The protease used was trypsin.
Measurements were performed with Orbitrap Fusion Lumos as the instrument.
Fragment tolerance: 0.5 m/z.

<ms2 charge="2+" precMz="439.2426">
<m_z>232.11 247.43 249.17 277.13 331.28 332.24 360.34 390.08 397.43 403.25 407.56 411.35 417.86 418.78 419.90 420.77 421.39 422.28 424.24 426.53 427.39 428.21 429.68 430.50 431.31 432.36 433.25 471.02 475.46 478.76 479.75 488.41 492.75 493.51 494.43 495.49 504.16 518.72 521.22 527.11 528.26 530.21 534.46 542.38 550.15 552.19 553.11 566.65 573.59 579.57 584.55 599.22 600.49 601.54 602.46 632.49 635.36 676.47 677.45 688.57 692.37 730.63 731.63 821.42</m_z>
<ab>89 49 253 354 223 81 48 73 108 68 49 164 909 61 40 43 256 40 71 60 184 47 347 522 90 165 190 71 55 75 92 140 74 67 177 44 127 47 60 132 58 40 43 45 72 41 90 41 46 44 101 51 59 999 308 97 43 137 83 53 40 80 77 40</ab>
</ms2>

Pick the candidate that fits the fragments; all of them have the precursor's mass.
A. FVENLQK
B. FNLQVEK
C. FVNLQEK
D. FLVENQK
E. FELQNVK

Choice E, FELQNVK.

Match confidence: 99%
Assigned peaks: a2 at 249.17; b2 at 277.13; y3 at 360.34; precursor-H2O^2 at 430.50; y4 at 488.41; y5-NH3 at 584.55; y5 at 601.54; y5 13C at 602.46; b5 at 632.49; y6 at 730.63